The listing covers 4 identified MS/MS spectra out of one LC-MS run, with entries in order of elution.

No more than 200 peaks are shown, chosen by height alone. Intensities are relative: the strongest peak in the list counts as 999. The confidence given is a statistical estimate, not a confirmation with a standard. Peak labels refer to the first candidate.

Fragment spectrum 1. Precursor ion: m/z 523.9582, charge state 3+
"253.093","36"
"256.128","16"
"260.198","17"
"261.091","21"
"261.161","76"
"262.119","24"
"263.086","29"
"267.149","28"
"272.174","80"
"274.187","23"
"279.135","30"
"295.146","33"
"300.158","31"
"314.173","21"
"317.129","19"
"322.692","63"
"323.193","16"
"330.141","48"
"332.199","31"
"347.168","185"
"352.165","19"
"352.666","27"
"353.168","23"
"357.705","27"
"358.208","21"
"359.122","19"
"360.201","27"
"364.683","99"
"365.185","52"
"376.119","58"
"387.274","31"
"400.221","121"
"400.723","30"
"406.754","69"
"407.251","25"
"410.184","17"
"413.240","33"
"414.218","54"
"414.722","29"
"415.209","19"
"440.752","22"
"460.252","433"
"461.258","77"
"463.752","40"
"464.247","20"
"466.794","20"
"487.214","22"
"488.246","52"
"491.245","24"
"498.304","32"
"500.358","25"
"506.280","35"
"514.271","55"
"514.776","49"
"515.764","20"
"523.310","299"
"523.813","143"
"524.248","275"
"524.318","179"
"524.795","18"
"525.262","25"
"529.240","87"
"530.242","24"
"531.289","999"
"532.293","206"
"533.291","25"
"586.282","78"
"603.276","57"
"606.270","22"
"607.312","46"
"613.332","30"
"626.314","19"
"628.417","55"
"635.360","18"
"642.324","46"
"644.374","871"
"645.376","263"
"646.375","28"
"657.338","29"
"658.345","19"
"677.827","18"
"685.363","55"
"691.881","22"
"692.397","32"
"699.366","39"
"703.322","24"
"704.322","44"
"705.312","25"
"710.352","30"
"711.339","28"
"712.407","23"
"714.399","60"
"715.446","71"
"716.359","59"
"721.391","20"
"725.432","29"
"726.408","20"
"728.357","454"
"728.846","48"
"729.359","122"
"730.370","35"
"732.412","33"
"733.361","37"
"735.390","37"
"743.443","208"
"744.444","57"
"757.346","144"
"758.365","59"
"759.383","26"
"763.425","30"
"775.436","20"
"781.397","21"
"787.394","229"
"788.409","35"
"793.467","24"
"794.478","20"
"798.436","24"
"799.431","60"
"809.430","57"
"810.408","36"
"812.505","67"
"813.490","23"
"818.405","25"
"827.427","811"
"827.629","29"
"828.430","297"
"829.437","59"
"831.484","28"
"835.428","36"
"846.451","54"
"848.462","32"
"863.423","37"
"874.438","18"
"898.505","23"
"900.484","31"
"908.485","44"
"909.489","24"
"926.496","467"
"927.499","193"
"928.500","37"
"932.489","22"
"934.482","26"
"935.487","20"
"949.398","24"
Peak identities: {"347.17": "y3", "460.25": "y4", "531.29": "y5", "644.37": "y6", "322.69": "y6(2+)", "743.44": "y7", "498.30": "b5", "613.33": "b6", "728.36": "b7", "364.68": "b7(2+)", "827.43": "b8", "414.22": "b8(2+)", "926.50": "b9", "463.75": "b9(2+)", "330.14": "y3-NH3", "725.43": "y7-H2O", "712.41": "y13-H2O(2+)", "710.35": "b7-H2O", "711.34": "b7-NH3", "810.41": "b8-NH3", "908.49": "b9-H2O", "799.43": "a8", "898.51": "a9", "300.16": "internal AID", "314.17": "internal DVV", "359.12": "internal QDD", "413.24": "internal IAID", "487.21": "internal KQDD", "323.19": "y6(2+) iso1", "365.19": "b7(2+) iso1", "414.72": "b8(2+) iso1", "461.26": "y4 iso1", "532.29": "y5 iso1", "533.29": "y5 iso2", "645.38": "y6 iso1", "646.38": "y6 iso2", "729.36": "b7 iso1", "744.44": "y7 iso1", "828.43": "b8 iso1", "829.44": "b8 iso2", "909.49": "b9-H2O iso1", "927.50": "b9 iso1", "928.50": "b9 iso2"}
Match: AGLKQDDVVIAIDGR (very strong)

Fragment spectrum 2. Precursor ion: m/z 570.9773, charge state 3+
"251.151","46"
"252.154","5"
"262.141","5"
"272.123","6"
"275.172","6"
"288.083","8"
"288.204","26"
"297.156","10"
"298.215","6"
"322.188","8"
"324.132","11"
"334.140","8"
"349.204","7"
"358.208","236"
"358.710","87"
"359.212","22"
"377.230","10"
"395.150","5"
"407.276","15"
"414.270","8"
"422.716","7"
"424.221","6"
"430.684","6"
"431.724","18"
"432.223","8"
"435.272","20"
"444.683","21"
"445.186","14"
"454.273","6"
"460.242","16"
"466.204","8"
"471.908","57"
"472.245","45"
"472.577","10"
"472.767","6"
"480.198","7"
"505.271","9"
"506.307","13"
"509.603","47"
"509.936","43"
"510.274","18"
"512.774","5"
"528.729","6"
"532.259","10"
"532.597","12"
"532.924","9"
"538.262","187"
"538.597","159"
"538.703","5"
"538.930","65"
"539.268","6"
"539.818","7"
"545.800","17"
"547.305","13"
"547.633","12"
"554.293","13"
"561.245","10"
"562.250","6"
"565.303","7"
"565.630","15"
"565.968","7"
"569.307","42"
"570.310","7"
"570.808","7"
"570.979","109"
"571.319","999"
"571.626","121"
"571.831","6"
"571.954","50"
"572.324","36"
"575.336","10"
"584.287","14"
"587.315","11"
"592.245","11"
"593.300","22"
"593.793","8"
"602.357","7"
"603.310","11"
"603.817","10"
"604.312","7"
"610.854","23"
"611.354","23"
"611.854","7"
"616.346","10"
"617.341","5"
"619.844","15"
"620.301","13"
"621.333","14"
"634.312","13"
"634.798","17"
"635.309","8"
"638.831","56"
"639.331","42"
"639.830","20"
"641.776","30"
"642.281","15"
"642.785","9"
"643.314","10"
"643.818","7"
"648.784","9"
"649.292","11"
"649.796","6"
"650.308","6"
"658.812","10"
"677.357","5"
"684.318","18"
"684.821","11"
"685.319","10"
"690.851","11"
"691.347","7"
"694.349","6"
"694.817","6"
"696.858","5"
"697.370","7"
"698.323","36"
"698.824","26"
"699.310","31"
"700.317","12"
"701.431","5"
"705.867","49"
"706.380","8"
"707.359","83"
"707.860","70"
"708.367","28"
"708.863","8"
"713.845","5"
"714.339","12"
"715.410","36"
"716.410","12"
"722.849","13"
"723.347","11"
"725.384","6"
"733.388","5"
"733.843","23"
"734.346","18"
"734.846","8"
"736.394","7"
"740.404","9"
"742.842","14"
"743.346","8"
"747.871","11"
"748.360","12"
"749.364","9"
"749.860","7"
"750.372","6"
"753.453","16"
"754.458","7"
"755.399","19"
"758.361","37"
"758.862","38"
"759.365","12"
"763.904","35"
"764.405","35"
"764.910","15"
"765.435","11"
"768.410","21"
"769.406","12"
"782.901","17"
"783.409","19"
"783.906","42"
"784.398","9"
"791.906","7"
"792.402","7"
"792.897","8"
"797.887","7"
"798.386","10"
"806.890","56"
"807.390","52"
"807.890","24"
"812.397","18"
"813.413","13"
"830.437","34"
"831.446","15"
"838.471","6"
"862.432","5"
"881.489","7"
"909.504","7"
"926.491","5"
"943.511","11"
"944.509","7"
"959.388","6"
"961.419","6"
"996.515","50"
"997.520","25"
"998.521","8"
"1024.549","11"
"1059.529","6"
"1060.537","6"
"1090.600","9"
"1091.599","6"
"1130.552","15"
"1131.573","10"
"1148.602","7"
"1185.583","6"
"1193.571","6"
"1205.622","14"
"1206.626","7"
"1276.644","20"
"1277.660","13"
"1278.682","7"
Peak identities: {"262.14": "y2", "460.24": "y4", "616.35": "y5", "715.41": "y6", "358.21": "y6(2+)", "830.44": "y7", "943.51": "y8", "1090.60": "y9", "545.80": "y9(2+)", "1205.62": "y10", "603.31": "y10(2+)", "1276.64": "y11", "638.83": "y11(2+)", "707.36": "y12(2+)", "471.91": "y12(3+)", "763.90": "y13(2+)", "509.60": "y13(3+)", "298.22": "b3", "435.27": "b4", "506.31": "b5", "621.33": "b6", "768.41": "b7", "881.49": "b8", "996.52": "b9", "725.38": "b13(2+)", "782.90": "b14(2+)", "349.20": "y6-H2O(2+)", "813.41": "y7-NH3", "926.49": "y8-NH3", "755.40": "y13-NH3(2+)", "617.34": "b11-H2O(2+)", "407.28": "a4", "565.30": "precursor-NH3(3+)", "570.98": "precursor(3+)", "322.19": "internal LHA", "324.13": "internal HAD", "334.14": "internal ADF", "358.71": "y6(2+) iso1", "359.21": "y6(2+) iso2", "472.25": "y12(3+) iso1", "472.58": "y12(3+) iso2", "509.94": "y13(3+) iso1", "510.27": "y13(3+) iso2", "603.82": "y10(2+) iso1", "639.33": "y11(2+) iso1", "639.83": "y11(2+) iso2", "707.86": "y12(2+) iso1", "708.37": "y12(2+) iso2", "708.86": "y12(2+) iso3", "716.41": "y6 iso1", "764.41": "y13(2+) iso1", "764.91": "y13(2+) iso2", "783.41": "b14(2+) iso1", "831.45": "y7 iso1", "944.51": "y8 iso1", "997.52": "b9 iso1", "998.52": "b9 iso2", "1091.60": "y9 iso1", "1206.63": "y10 iso1"}
Match: AILHADFLDVRPTDK (very strong)

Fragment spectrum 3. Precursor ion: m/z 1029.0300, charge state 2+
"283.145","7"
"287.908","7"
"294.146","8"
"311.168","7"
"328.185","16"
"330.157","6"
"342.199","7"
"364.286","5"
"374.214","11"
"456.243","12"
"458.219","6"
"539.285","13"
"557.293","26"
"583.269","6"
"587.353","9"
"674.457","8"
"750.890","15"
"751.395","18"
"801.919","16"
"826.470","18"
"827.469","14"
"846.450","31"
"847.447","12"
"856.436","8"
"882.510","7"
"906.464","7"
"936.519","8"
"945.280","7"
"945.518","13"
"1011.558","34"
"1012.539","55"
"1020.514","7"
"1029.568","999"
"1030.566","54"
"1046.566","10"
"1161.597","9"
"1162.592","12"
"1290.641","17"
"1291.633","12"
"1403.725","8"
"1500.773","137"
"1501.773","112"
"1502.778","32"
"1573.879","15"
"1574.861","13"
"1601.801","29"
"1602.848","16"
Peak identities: {"587.35": "y5", "846.45": "y8", "945.52": "y9", "1046.57": "y10", "1161.60": "y11", "1290.64": "y12", "1403.73": "y13", "1500.77": "y14", "750.89": "y14(2+)", "1601.80": "y15", "328.19": "b3", "456.24": "b4", "557.29": "b5", "856.44": "y16-H2O(2+)", "906.46": "y17-NH3(2+)", "539.29": "b5-H2O", "1020.51": "precursor-NH3(2+)", "342.20": "internal ELV", "751.40": "y14(2+) iso1", "847.45": "y8 iso1", "1162.59": "y11 iso1", "1291.63": "y12 iso1", "1501.77": "y14 iso1", "1502.78": "y14 iso2"}
Match: LDVQTPIEDTVGAMAELVR (very strong)

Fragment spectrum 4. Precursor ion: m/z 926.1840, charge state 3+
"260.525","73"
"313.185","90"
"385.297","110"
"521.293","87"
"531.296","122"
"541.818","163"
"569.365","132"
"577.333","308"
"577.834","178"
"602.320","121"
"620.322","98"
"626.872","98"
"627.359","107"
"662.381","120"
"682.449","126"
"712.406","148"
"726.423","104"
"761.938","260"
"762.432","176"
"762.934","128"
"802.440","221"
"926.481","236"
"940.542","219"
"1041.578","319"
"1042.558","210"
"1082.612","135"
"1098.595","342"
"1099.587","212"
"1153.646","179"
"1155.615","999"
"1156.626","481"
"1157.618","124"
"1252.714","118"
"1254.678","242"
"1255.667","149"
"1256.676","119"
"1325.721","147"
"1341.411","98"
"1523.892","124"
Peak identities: {"531.30": "y6", "602.32": "y7", "802.44": "y9", "1041.58": "y12", "521.29": "y12(2+)", "1098.60": "y13", "1155.62": "y14", "1254.68": "y15", "1325.72": "y16", "940.54": "b9", "1082.61": "b11", "541.82": "b11(2+)", "1153.65": "b12", "577.33": "b12(2+)", "1252.71": "b13", "626.87": "b13(2+)", "662.38": "b14(2+)", "726.42": "b15(2+)", "761.94": "b16(2+)", "313.19": "internal AVAA", "577.83": "b12(2+) iso1", "1156.63": "y14 iso1"}
Match: VKSQDVLAVAAAVAQAVGGPAASLAGAAANK (strong)

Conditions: Sample from Myxococcus xanthus DK 1622. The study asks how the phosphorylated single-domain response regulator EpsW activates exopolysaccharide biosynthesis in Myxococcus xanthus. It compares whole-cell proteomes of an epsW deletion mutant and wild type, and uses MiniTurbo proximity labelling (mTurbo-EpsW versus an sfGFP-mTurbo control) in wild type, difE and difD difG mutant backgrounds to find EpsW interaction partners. The sample: strain: DK1622 background; material: cells. Proteins were digested with trypsin. The instrument in this experiment was Orbitrap Exploris 480; ions were fragmented by HCD.